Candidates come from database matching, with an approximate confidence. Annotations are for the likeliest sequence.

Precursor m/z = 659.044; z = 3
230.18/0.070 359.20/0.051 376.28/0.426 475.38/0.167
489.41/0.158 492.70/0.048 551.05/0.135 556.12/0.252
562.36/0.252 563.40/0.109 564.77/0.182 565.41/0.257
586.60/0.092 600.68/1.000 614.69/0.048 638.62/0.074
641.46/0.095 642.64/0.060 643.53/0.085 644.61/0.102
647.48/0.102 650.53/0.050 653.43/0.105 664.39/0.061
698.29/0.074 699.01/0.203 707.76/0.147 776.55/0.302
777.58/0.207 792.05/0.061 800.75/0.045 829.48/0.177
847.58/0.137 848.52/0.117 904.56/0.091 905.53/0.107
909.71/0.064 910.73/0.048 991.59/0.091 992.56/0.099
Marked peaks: 376.28 [y1+], 562.36 [y2+], 776.55 [y4+], 847.58 [y5+], 492.70 [y6++], 614.69 [y9++], 904.56 [b6+], 991.59 [b7+], 564.77 [b8++], 600.68 [b9++], 707.76 [b11++], 800.75 [b12++], 359.20 [y1-NH3+], 829.48 [y5-H2O+], 653.43 [precursor-H2O+++], 563.40 [y2+ 13C]
Peptide call: (+229.16)-YINQGVSHALTWK(+229.16)
Estimated probability: 99%
Other possibilities: none
Modified residues: a TMT 6/10/11-plex tag on the N-terminus and a TMT 6/10/11-plex tag on K13; Share of listed intensity explained: 54%; Cleavages seen: 7 of 12; Taxon: Homo sapiens; Measured neutral mass: 1974.110 Da; Peptide ends: one end was not made by the enzyme

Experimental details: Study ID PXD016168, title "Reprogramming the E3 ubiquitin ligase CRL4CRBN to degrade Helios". The sample material stems from Homo sapiens. The proteins underwent trypsin digestion. Setup: Orbitrap Fusion Lumos, CID. Fragments were measured at unit resolution, so match them within 0.5 m/z.